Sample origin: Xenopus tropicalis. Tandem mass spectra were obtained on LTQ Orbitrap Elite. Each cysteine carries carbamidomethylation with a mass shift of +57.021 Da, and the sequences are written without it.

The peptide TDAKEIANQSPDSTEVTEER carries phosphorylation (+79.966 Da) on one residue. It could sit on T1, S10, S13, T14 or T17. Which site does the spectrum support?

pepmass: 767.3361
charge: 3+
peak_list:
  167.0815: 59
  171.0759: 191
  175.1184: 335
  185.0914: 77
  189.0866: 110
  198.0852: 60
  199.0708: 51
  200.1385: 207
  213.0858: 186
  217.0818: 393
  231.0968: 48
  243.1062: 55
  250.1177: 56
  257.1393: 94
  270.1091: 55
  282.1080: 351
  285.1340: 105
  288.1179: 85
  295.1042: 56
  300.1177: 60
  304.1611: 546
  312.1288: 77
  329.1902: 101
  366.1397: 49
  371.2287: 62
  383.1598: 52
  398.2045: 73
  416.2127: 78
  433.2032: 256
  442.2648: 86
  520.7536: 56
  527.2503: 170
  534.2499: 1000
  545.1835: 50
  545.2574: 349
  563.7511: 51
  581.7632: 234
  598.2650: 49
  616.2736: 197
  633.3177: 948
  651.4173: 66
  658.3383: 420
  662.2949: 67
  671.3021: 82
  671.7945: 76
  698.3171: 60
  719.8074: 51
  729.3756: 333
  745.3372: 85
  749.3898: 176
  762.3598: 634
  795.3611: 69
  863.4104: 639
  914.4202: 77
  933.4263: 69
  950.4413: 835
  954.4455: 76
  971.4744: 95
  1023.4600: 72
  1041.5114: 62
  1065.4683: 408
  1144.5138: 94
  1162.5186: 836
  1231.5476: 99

The assignment to S10 agrees with y8 at 950.4413, y9 at 1065.4683 and y10 at 1162.5186, while the assignment to S13 does not. y7 at 863.4104, y8 at 950.4413 and y10 at 1162.5186 can be explained by S10 but not by T14. The modification must be on S10, not on T17, to fit y4 at 534.2499, y5 at 633.3177 and y10 at 1162.5186. The modification is placed on S10, which gives TDAKEIANQS(+79.97)PDSTEVTEER.

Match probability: 0.99
Annotated peaks: 175.12 (y1) | 185.09 (int. PD-CO) | 189.09 (a2) | 199.07 (b2-H2O) | 200.14 (int. AK) | 213.09 (int. PD) | 217.08 (b2) | 231.10 (int. TE) | 243.11 (int. NQ) | 270.11 (b3-H2O) | 282.11 (int. PDS-H2O) | 288.12 (b3) | 300.12 (int. PDS) | 304.16 (y2) | 371.23 (int. KEI) | 398.20 (b4-H2O) | 416.21 (b4) | 433.20 (y3) | 442.26 (int. AKEI) | 520.75 (b10-H3PO4++) | 534.25 (y4) | 545.26 (b5) | 581.76 (y10++) | 633.32 (y5) | 658.34 (b6) | 729.38 (b7) | 745.34 (y6-NH3) | 762.36 (y6) | 863.41 (y7) | 950.44 (y8) | 954.45 (b9-NH3) | 971.47 (b9) | 1065.47 (y9) | 1144.51 (y10-H2O) | 1162.52 (y10) | 1231.55 (y11-H3PO4)